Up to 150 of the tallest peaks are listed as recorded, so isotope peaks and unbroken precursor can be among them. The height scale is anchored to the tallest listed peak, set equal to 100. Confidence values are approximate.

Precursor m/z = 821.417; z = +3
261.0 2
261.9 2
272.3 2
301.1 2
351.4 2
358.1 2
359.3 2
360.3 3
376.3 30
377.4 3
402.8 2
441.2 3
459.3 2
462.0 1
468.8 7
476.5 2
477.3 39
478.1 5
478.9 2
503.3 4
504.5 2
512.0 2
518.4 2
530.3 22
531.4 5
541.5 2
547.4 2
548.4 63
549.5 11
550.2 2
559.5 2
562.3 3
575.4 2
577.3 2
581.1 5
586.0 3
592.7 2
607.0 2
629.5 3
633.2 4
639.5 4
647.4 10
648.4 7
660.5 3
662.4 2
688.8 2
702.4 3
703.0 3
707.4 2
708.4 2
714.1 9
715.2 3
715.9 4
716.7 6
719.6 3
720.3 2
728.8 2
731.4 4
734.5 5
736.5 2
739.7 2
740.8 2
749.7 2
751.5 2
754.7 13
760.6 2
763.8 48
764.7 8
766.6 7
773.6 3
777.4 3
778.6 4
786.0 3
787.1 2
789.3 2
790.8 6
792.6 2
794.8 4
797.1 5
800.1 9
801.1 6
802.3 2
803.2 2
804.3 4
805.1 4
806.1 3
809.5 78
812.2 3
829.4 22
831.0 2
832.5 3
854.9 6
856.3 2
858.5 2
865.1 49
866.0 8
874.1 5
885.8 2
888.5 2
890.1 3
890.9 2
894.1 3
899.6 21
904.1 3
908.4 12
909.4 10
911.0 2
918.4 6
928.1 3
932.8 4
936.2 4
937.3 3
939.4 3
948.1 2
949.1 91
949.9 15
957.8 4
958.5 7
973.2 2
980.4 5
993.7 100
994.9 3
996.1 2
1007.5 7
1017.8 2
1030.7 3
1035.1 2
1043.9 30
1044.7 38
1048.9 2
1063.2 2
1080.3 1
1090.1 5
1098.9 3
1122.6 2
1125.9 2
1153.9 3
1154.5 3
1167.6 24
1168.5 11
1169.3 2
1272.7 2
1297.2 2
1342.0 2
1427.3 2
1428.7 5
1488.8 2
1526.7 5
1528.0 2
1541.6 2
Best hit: [TMT6plex]-EYVDEAAC[Carbamidomethyl]PYVMASVATK[TMT6plex]
Confidence in the match: high, 99%
PTMs: a TMT 6/10/11-plex tag on the N-terminus, carbamidomethylation on C8 and a TMT 6/10/11-plex tag on K18 | Elemental formula: C103[13C]8H174N22[15N]2O34S2 | Theoretical neutral mass: 2461.2275 Da | Intensity explained: 54% | Backbone bonds with an ion: 10 of 17 | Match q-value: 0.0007 | Source protein: Eukaryotic translation initiation factor 2-alpha kinase 1 (Eif2ak1, Q9Z2R9) | Taxon: Mus musculus | Stretches of unproven order: E1-A7, P9-Y10
Annotated peaks: 376.3 is y1; 377.4 is y1 isotope; 477.3 is y2; 478.1 is y2 isotope; 530.3 is y3-H2O; 548.4 is y3; 549.5 is y3 isotope; 629.5 is y4-H2O; 647.4 is y4; 714.1 is b10++; 734.5 is y5; 763.8 is b11++ or y12++; 829.4 is b12++; 865.1 is b13++; 899.6 is b14-H2O++; 908.4 is b14++; 949.1 is b15-H2O++; 993.7 is b16++; 1007.5 is b7; 1043.9 is b17++; 1167.6 is b8; 1168.5 is b8 isotope; 1526.7 is b11

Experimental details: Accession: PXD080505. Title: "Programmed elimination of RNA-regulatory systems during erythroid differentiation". The study's record names Homo sapiens and Mus musculus. The sample: material: sorted blood reticulocytes; method: TMT multiplexed, SPS-MS3 with FAIMS; fraction: BPRP fraction 02. Protease for the digest: trypsin. The peptide ions were fragmented by CID. Fragments were measured at unit resolution, so match them within 0.5 m/z.